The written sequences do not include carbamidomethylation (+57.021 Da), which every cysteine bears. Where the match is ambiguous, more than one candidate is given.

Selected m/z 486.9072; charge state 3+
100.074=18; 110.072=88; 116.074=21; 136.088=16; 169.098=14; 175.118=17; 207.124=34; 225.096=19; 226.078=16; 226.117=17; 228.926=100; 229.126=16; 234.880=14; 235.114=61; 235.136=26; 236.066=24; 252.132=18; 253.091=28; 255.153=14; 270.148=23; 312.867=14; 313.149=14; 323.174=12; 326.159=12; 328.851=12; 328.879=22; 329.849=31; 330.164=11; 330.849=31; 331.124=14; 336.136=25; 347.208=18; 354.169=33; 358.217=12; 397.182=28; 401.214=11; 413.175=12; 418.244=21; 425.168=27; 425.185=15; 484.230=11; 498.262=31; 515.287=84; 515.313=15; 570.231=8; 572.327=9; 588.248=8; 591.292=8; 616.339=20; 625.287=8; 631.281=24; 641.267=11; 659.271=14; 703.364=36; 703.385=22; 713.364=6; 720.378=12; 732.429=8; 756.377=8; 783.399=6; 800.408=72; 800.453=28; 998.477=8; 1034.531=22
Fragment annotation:
immonium H: 110.072
y1: 175.118
y2-NH3: 229.126
y3: 347.208
a4: 397.182
y4-NH3: 401.214
y4: 418.244
b4: 425.185
y5-NH3: 498.262
y5: 515.287
y6: 616.339
b6-H2O: 641.267
y7: 703.364
y8-NH3: 783.399
y10: 1034.531
Top hit: ATDHPHPSTPATAR
Match confidence: confident
Alternative assignments: none close
Modified residues: none
Chemical formula: C61H95N21O21
Error: -0.9 ppm
Share of listed intensity explained: 30%
Backbone bonds with an ion: 7 of 13
From protein: Citron Rho-interacting kinase (Cit, P49025)
Organism: Mus musculus
Neutral mass: 1457.700 Da
Order not shown by the fragments: A1-H4, P5-P7, T12-A13

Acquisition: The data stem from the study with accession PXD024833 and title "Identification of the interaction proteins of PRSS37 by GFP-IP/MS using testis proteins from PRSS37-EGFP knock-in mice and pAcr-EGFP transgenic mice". Sample from Mus musculus. Conditions of this sample: material: testis; genotype: PRSS37-EGFP knock-in heterozygous; extract: anti-GFP immunoprecipitation. Proteins were digested with trypsin. Acquisition was done on TripleTOF 5600.